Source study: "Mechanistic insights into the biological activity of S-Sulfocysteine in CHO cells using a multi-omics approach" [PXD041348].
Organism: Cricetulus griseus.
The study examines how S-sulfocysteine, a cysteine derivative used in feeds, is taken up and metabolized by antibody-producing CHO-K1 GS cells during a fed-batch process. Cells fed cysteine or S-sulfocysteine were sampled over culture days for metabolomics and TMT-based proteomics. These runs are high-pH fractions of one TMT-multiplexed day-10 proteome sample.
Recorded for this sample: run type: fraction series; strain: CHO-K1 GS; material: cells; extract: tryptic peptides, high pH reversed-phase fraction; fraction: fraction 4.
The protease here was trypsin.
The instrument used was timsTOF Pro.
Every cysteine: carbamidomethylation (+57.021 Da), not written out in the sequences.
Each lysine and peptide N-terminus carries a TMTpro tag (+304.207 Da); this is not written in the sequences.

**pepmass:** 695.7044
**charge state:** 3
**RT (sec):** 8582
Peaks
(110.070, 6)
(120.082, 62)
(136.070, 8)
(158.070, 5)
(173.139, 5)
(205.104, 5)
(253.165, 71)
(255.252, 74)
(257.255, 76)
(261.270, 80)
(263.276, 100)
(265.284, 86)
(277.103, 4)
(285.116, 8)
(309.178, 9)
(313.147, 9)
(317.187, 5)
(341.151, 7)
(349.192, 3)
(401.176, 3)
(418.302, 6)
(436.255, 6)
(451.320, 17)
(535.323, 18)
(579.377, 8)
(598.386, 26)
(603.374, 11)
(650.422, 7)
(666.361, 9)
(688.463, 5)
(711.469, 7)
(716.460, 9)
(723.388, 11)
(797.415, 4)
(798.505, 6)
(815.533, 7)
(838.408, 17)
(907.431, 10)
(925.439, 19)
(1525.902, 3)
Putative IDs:
- MVMGDSFNTSLFK | 0.99
Modified residues: only the fixed ones
Monoisotopic mass: 2084.0932 Da
Error: -0.9 ppm
Intensity explained: 25%
Backbone bonds with an ion: 10 of 12
Cleavage: one end was not made by the enzyme
Residues the ladder does not order: F7-T9
Assignments:
- immonium F, 120.082
- b(1), 436.255
- y(1), 451.320
- b(2), 535.323
- y(2), 598.386
- b(3), 666.361
- y(3), 711.469
- b(4), 723.388
- y(4), 798.505
- b(5), 838.408
- b(6)-H2O, 907.431
- b(6), 925.439